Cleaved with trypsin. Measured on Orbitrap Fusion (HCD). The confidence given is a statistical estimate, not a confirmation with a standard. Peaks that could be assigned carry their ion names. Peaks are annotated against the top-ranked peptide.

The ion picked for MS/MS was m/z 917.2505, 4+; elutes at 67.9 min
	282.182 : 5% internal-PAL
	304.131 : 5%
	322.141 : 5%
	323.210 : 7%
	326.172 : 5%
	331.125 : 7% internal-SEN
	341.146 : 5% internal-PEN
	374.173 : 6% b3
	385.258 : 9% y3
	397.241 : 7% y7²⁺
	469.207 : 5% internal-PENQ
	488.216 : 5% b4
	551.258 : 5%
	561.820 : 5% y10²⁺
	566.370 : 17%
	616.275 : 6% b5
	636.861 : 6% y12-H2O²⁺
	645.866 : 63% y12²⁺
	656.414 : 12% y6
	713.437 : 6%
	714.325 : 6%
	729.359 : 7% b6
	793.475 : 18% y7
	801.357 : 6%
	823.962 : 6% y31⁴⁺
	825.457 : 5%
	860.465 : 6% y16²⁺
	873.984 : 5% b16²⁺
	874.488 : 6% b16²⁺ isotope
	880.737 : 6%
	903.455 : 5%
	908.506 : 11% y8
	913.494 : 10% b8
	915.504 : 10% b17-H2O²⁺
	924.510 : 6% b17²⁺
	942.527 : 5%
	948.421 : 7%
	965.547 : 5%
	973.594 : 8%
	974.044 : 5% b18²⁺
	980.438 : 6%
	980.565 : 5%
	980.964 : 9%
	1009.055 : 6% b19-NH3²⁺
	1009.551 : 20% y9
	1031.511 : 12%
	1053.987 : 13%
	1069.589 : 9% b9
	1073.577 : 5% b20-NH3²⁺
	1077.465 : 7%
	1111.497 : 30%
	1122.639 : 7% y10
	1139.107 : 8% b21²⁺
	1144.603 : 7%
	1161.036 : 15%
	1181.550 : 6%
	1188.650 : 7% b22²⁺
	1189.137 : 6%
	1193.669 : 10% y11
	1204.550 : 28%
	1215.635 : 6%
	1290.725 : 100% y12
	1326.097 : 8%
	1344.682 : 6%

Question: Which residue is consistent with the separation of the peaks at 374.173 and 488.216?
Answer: The match is asparagine (N): gap 114.043, residue mass 114.043.

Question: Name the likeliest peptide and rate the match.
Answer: FPENQILARPPAPTITTVSENVPALTDHGTLPLR (high, 99%)
Further peaks fit a co-eluting peptide: VGWSVDFSRPQLGEDEFSYGFDGR (3+), giving y5 551.258, y6 714.325, y7 801.357, y8 948.421, y9 1077.465